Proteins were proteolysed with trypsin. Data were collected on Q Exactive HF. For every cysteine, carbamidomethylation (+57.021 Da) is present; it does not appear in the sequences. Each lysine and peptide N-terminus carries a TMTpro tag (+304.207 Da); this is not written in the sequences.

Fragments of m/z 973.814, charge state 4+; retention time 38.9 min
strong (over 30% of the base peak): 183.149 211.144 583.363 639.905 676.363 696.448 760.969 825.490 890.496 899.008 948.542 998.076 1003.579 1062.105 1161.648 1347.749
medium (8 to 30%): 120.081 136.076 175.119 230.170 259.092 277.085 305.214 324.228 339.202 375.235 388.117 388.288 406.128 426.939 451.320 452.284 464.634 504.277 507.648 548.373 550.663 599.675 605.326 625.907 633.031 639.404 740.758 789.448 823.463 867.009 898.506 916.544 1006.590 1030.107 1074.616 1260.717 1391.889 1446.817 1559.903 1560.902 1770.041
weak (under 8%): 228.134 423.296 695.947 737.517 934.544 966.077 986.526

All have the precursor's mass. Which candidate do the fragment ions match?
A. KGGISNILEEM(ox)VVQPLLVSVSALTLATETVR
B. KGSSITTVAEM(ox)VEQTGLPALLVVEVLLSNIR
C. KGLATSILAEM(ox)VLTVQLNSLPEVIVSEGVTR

Which one? A, KGGISNILEEM(ox)VVQPLLVSVSALTLATETVR. b and y ion matches: 26 for A, 2 for B and 3 for C.

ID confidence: high, 99%
Annotation: 175.12 -> y1 | 183.15 -> int PL-CO | 211.14 -> int PL | 228.13 -> int NI | 259.09 -> int EE | 277.09 -> int EM(ox) | 305.21 -> tag ion | 324.23 -> int PLL | 339.20 -> int QPL | 375.24 -> y3 | 388.12 -> int EEM(ox)-H2O | 406.13 -> int EEM(ox) | 423.30 -> int PLLV | 452.28 -> int QPLL | 504.28 -> y4 | 583.36 -> b6^2+ | 605.33 -> y5 | 639.91 -> b7^2+ | 676.36 -> y6 | 696.45 -> b8^2+ | 737.52 -> b1 | 760.97 -> b9^2+ | 789.45 -> y7 | 825.49 -> b10^2+ | 890.50 -> y8 | 899.01 -> b11^2+ | 948.54 -> b12^2+ | 998.08 -> b13^2+ | 1003.58 -> y9 | 1062.11 -> b14^2+ | 1074.62 -> y10 | 1161.65 -> y11 | 1260.72 -> y12 | 1347.75 -> y13 | 1391.89 -> b8 | 1446.82 -> y14 | 1559.90 -> y15 | 1560.90 -> y15 isotope | 1770.04 -> y17